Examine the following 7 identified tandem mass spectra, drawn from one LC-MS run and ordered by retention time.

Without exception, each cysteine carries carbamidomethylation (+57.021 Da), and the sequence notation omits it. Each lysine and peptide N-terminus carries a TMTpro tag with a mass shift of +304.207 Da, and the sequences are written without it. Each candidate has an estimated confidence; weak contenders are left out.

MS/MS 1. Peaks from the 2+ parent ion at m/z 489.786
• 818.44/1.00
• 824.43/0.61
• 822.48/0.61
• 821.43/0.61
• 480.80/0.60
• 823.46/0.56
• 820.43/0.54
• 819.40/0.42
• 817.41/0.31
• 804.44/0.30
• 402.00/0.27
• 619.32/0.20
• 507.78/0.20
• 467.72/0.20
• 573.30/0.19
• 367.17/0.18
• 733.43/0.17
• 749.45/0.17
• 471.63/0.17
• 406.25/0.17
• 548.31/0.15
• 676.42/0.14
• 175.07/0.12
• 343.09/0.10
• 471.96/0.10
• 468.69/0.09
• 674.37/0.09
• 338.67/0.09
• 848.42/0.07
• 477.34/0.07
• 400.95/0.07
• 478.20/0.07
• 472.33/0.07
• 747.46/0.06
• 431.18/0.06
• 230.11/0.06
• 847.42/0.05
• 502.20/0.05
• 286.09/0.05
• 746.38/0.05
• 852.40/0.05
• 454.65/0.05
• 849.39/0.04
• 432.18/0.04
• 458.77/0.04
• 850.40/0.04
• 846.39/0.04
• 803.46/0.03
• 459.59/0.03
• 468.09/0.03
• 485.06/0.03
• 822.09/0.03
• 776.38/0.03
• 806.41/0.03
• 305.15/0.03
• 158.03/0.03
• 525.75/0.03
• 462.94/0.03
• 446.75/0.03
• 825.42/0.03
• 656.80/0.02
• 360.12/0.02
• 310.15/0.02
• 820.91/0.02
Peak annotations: 158.03 [y1-NH3], 175.07 [y1], 286.09 [y3-NH3], 343.09 [y4-NH3], 360.12 [y4], 406.25 [b1], 431.18 [y5], 477.34 [b2], 480.80 [precursor-H2O²⁺], 502.20 [y6], 548.31 [b3], 573.30 [y7], 619.32 [b4], 676.42 [b5], 733.43 [b6], 804.44 [b7]
Best hit: TAAAGGAR
Conf.: 0.90
Alternatives: none found
Monoisotopic mass: 977.5579 Da
Neutral mass: 977.557 Da
Order not fixed by the main ion series: none

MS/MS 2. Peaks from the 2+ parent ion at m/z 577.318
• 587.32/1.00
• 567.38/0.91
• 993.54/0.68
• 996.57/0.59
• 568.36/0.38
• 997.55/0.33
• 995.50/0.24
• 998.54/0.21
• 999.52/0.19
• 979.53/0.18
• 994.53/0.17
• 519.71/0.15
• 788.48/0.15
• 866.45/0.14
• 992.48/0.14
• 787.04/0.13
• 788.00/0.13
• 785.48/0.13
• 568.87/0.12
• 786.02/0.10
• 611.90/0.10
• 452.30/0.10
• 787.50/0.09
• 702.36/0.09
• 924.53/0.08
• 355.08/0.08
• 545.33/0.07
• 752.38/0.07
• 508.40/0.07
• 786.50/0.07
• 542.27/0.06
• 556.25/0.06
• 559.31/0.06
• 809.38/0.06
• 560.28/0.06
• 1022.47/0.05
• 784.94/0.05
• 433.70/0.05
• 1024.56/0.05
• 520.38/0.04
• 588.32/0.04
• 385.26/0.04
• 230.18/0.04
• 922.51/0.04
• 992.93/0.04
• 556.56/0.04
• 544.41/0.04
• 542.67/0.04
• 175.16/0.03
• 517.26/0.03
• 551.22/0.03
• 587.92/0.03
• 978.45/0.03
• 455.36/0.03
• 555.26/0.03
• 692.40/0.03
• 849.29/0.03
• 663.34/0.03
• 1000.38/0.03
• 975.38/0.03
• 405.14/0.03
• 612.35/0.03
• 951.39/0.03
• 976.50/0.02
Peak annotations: 175.16 [y1], 385.26 [y4-NH3], 452.30 [b1], 567.38 [b2], 587.32 [y6], 702.36 [y7], 752.38 [b4], 809.38 [b5], 866.45 [b6], 979.53 [b7]
Best hit: FDGQGGLR
Conf.: 0.99
Alternatives: none found
Monoisotopic mass: 1152.6212 Da
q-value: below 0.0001
Protein match: ATP-grasp domain-containing protein (KY5_4565, A0A291QDP5)
Protein positions: 262-269
Taxon: Streptomyces formicae
Neutral mass: 1152.621 Da
Order not fixed by the main ion series: G3-Q4

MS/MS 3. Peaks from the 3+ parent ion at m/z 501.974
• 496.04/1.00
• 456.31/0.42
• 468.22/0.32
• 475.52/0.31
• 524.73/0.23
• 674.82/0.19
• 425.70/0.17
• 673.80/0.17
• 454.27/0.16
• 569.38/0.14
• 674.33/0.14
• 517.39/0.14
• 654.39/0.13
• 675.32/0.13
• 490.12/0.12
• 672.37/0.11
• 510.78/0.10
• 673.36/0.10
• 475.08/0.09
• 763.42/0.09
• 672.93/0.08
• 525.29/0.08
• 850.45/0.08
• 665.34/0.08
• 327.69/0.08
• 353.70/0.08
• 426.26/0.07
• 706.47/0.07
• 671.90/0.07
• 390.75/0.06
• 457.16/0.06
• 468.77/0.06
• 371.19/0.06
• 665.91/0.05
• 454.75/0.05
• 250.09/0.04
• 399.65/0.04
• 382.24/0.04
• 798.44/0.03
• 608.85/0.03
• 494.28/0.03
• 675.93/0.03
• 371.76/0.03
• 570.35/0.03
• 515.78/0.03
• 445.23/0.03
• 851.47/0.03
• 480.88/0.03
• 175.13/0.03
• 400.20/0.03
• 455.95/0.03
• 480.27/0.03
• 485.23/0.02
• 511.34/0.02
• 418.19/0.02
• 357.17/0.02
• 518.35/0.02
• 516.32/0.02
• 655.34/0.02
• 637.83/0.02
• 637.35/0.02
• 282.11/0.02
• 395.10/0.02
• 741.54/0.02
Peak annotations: 175.13 [y1], 353.70 [y6²⁺], 382.24 [y7²⁺], 418.19 [b1], 425.70 [y8²⁺], 456.31 [y4], 457.16 [y4 13C], 468.22 [b6²⁺], 494.28 [y9²⁺], 496.04 [precursor-H2O³⁺], 517.39 [b2], 518.35 [b2 13C], 524.73 [b7²⁺], 569.38 [y5], 570.35 [y5 13C], 608.85 [b9²⁺], 654.39 [b3], 655.34 [b3 13C], 665.34 [b10²⁺], 706.47 [y6], 741.54 [b4], 763.42 [y7], 798.44 [b5], 850.45 [y8], 851.47 [y8 13C]
Best hit: LVHSGHLPAIR
Conf.: 0.99
Alternatives: none found
Monoisotopic mass: 1502.9006 Da
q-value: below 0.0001
Neutral mass: 1502.900 Da
Order not fixed by the main ion series: P8-A9

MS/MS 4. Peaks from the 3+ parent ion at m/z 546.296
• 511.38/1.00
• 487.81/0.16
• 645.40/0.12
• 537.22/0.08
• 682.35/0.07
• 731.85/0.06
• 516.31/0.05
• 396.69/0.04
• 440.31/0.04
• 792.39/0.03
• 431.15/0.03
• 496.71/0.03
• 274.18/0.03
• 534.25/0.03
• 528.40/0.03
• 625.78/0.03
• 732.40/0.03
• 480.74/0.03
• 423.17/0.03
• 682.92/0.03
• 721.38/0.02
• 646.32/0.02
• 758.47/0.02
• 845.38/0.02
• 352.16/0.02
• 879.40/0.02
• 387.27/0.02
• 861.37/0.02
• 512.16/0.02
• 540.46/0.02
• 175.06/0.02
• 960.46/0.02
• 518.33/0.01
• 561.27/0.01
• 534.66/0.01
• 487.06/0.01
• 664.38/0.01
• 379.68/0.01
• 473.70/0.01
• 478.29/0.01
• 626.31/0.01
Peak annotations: 274.18 [y2], 423.17 [y7²⁺], 440.31 [b6²⁺], 496.71 [b7²⁺], 516.31 [y4], 625.78 [b9²⁺], 645.40 [y5], 664.38 [b3], 682.35 [b10²⁺], 721.38 [b4], 731.85 [b11²⁺], 758.47 [y6], 792.39 [b5], 845.38 [y7], 879.40 [b6]
Best hit: EETGASLEEIVR
Conf.: 0.99
Alternatives: none found
Monoisotopic mass: 1635.8640 Da
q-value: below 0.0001
Protein match: NAD-specific glutamate dehydrogenase, large form (KY5_3163c, A0A291Q8Z4)
Protein positions: 1389-1400
Taxon: Streptomyces formicae
Neutral mass: 1635.866 Da
Order not fixed by the main ion series: E1-T3

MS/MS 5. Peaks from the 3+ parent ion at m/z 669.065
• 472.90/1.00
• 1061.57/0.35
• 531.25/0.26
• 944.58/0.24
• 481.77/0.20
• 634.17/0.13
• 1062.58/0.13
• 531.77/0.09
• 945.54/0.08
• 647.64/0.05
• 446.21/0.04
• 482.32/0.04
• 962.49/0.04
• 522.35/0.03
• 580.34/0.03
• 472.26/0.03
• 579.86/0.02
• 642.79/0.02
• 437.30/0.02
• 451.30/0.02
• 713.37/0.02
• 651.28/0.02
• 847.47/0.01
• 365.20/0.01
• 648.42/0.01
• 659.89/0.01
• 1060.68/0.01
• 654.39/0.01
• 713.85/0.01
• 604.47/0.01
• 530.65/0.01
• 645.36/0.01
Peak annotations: 446.21 [b6²⁺], 451.30 [y1], 472.90 [b7-H2O²⁺ or y6²⁺], 481.77 [b7²⁺], 531.25 [b8²⁺], 579.86 [b9²⁺], 580.34 [y2], 847.47 [y5], 944.58 [y6], 945.54 [y6 13C], 962.49 [b7], 1061.57 [b8], 1062.58 [b8 13C]
Best hit: VTVDTAAVPPGIEK
Conf.: 0.90
Alternatives: none found
Monoisotopic mass: 2004.1752 Da
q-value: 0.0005
Protein match: Tellurium resistance protein TerD (KY5_1814, A0A291Q5E9)
Protein positions: 70-83
Taxon: Streptomyces formicae
Neutral mass: 2004.173 Da
Order not fixed by the main ion series: V1-A6, P10-I12

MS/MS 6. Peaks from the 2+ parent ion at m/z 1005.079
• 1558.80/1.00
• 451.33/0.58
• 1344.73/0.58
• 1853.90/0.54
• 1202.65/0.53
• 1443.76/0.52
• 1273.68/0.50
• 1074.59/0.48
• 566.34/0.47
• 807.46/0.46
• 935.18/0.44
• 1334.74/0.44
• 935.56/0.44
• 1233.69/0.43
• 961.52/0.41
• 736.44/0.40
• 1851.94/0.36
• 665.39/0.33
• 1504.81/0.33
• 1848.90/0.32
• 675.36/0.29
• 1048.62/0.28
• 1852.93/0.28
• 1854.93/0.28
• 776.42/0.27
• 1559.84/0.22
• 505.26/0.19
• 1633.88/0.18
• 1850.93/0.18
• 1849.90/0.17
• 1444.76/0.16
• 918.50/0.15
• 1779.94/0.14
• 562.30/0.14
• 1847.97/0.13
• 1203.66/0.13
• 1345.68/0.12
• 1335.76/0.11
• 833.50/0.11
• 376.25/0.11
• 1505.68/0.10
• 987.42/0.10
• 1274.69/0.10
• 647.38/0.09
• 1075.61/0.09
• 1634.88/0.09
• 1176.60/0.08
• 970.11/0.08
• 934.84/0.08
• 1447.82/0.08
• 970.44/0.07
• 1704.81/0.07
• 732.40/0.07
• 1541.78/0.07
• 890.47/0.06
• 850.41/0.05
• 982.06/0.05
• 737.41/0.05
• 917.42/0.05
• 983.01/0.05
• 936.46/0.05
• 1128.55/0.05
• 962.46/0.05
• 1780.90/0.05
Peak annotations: 376.25 [b1], 451.33 [y1], 505.26 [b2], 562.30 [b3], 566.34 [y2], 647.38 [a4 or y3-H2O], 665.39 [y3], 675.36 [b4], 736.44 [y4], 737.41 [y4 13C], 776.42 [b5], 807.46 [y5], 833.50 [b6], 917.42 [y6-H2O], 918.50 [y6-NH3], 935.56 [y6], 936.46 [y6 13C], 961.52 [b7], 962.46 [b7 13C], 1048.62 [y7], 1074.59 [b8], 1075.61 [b8 13C], 1176.60 [y8], 1202.65 [b9], 1203.66 [b9 13C], 1233.69 [y9], 1273.68 [b10], 1274.69 [b10 13C], 1334.74 [y10], 1335.76 [y10 13C], 1344.73 [b11], 1345.68 [b11 13C], 1443.76 [b12], 1444.76 [b12 13C], 1447.82 [y11], 1504.81 [y12], 1505.68 [y12 13C], 1541.78 [b13-NH3], 1558.80 [b13], 1559.84 [b13 13C], 1633.88 [y13], 1634.88 [y13 13C]
Best hit: AEGLTGQLQAAVDK
Conf.: 0.99
Alternatives: none found
Monoisotopic mass: 2008.1450 Da
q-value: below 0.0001
Protein match: ATPase involved in DNA repair (KY5_1296, A0A291Q4B5)
Protein positions: 354-367
Taxon: Streptomyces formicae
Neutral mass: 2008.143 Da
Order not fixed by the main ion series: none

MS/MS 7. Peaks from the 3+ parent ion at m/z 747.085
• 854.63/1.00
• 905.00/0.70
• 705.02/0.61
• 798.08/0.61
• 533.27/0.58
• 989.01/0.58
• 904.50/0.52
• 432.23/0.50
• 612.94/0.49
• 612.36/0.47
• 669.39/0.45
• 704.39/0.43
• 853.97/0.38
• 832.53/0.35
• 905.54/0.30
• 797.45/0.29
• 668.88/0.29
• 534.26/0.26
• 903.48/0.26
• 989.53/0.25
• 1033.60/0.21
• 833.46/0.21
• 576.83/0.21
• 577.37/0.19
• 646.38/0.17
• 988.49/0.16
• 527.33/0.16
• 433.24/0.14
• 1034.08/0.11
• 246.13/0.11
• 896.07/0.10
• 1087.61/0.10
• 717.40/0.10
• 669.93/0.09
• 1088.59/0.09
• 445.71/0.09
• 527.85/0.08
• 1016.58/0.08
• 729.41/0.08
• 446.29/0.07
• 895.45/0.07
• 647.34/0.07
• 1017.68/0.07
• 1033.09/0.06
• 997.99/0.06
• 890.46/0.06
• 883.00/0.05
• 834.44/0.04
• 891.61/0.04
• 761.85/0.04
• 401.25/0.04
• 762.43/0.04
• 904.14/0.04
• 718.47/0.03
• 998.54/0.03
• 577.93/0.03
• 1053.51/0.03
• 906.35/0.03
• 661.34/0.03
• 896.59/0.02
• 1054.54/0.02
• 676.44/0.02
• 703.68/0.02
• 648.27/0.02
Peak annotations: 246.13 [y2], 432.23 [y3], 433.24 [y3 13C], 527.33 [b8²⁺], 533.27 [y4], 534.26 [y4 13C], 576.83 [b9²⁺], 612.36 [b10²⁺], 646.38 [y5], 647.34 [y5 13C], 661.34 [b4], 669.39 [b11²⁺], 704.39 [b12²⁺], 717.40 [y6], 718.47 [y6 13C], 761.85 [b13²⁺], 762.43 [b5], 797.45 [b14²⁺], 832.53 [y7], 833.46 [y7 13C], 853.97 [b15²⁺], 890.46 [b7], 903.48 [y8], 905.00 [b16²⁺], 988.49 [b17-H2O²⁺], 998.54 [y9-H2O], 1016.58 [y9], 1017.68 [y9 13C], 1033.09 [b18²⁺], 1053.51 [b8], 1054.54 [b8 13C], 1087.61 [y10]
Best hit: TAAITGAYVALADAITWAR
Conf.: 0.90
Alternatives: none found
Monoisotopic mass: 2238.2333 Da
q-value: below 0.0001
Protein match: Ribonuclease PH (rph, A0A291Q8N0)
Protein positions: 131-149
Taxon: Streptomyces formicae
Neutral mass: 2238.233 Da
Order not fixed by the main ion series: T1-I4, G6-A7

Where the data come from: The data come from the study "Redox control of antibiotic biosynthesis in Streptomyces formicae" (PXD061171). The biological material was derived from Streptomyces formicae. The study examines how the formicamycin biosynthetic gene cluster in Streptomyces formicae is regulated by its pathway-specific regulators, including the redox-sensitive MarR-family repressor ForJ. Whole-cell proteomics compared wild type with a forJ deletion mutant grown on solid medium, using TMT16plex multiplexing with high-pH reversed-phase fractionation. Peptides were produced with trypsin as the protease. Instrument: Orbitrap Eclipse; fragmentation: CID. MS2 resolution: low (0.5 m/z tolerance).